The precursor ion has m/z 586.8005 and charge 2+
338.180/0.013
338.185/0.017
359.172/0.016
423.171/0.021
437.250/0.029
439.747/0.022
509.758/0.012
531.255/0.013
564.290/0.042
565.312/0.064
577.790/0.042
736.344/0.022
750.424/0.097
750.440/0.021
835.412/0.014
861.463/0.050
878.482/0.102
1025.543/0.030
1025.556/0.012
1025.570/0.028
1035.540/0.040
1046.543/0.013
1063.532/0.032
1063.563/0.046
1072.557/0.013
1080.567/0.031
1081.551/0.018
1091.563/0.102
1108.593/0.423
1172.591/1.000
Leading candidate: M(ox)FQK(cam)QVYR
Estimated probability: 90%
Modifications: oxidation on M1 and carbamidomethylation on K4
Mass error: +4.8 ppm
Explained intensity: 63%
Bonds covered: 6 of 7
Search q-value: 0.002
Observed mass: 1171.586 Da
Explained peaks:
338.180/0.013 = y2
338.185/0.017 = none
359.172/0.016 = b3-CH4SO
423.171/0.021 = b3
437.250/0.029 = y3
439.747/0.022 = y6++
509.758/0.012 = none
531.255/0.013 = none
564.290/0.042 = none
565.312/0.064 = y4
577.790/0.042 = precursor-H2O++
736.344/0.022 = b5
750.424/0.097 = y5
750.440/0.021 = none
835.412/0.014 = b6
861.463/0.050 = y6-NH3
878.482/0.102 = y6
1025.543/0.030 = none
1025.556/0.012 = y7
1025.570/0.028 = none
1035.540/0.040 = none
1046.543/0.013 = none
1063.532/0.032 = none
1063.563/0.046 = none
1072.557/0.013 = none
1080.567/0.031 = none
1081.551/0.018 = none
1091.563/0.102 = none
1108.593/0.423 = none
1172.591/1.000 = precursor

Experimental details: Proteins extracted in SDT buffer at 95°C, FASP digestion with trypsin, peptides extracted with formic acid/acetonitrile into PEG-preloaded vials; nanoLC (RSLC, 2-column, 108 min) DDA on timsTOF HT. Digestion: trypsin. Instrument | timsTOF HT.